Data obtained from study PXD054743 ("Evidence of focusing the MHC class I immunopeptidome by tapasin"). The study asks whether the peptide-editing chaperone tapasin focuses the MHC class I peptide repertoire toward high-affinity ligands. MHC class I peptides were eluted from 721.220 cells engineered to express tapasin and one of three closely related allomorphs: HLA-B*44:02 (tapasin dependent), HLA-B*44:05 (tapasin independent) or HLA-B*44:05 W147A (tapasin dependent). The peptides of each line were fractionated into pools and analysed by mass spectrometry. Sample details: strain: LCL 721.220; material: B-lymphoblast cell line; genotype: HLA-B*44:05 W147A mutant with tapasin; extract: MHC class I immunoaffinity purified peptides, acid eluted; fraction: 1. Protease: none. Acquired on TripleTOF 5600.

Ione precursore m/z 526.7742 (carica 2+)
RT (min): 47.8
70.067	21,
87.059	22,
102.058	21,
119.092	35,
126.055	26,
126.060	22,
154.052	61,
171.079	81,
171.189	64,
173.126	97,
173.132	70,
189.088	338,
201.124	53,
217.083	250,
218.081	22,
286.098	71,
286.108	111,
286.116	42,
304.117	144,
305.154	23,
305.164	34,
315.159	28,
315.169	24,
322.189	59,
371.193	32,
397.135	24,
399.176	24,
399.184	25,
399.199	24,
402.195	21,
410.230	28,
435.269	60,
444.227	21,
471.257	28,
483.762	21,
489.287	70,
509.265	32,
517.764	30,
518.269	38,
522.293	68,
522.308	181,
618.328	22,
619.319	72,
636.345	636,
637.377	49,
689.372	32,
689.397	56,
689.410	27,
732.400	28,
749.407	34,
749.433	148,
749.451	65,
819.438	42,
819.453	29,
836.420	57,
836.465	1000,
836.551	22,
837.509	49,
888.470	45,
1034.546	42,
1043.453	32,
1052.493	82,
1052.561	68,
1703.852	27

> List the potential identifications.
SESLNSLRF
Reliability: almost certain, 99%

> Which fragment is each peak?
189.088: a2 | 201.124: SL internal | 217.083: b2 | 286.108: b3-H2O | 304.117: b3 | 305.164: y2-NH3 | 315.169: SLN internal | 322.189: y2 | 399.184: b4-H2O | 435.269: y3 | 444.227: b8(2+) | 517.764: p-H2O(2+) | 518.269: p-NH3(2+) | 522.308: y4 | 618.328: y5-H2O | 619.319: y5-NH3 | 636.345: y5 | 732.400: y6-NH3 | 749.433: y6 | 819.438: y7-NH3 | 836.465: y7

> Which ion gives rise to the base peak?
m/z 836.465 is assigned as y7, that is, the last 7 residues (SLNSLRF), charge 1+.

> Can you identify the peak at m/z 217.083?
For m/z 217.083, the assignment is b2: the first 2 residues (SE), charge 1+.

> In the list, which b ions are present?
b2, b3 and b8.

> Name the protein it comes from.
Kinesin-like protein KIFC1 (KIFC1, Q9BW19), residues 648 to 656.